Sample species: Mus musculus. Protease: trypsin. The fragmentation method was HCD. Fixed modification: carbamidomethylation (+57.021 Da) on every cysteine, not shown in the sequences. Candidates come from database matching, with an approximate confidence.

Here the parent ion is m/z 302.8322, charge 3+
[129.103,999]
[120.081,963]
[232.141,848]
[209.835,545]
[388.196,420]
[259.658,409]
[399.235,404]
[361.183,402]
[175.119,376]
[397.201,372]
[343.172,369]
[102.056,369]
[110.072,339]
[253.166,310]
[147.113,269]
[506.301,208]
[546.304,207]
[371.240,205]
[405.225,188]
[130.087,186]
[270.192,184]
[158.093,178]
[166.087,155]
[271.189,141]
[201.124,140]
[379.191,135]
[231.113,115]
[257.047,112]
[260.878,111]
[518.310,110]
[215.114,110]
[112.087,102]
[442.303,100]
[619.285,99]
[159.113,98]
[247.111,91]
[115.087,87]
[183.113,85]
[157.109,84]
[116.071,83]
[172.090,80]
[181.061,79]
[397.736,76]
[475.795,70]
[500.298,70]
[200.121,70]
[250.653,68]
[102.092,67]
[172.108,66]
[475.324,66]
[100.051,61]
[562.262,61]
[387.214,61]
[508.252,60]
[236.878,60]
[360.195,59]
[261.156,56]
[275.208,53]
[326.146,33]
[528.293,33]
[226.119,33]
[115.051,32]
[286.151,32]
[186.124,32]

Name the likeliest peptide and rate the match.
1. LREFEGR [0.99]

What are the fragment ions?
175.12 [y1]; 232.14 [y2]; 361.18 [y3]; 508.25 [y4]; 397.20 [y6++]; 270.19 [b2]; 399.24 [b3]; 200.12 [b3++]; 546.30 [b4]; 157.11 [y1-H2O]; 158.09 [y1-NH3]; 215.11 [y2-NH3]; 343.17 [y3-H2O]; 172.09 [y3-H2O++]; 619.29 [y5-H2O]; 388.20 [y6-H2O++]; 253.17 [b2-NH3]; 528.29 [b4-H2O]; 371.24 [a3]; 518.31 [a4]; 286.15 [RE internal]; 562.26 [REFE internal]; 102.06 [imm. E]; 112.09 [imm. R-NH3]; 120.08 [imm. F]

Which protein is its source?
pre-mRNA 3' end processing protein WDR33 (Wdr33, Q8K4P0), residues 1022 to 1028.

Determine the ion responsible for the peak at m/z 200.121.
The signal at m/z 200.121 is annotated b3++: the first 3 residues (LRE), charge 2+.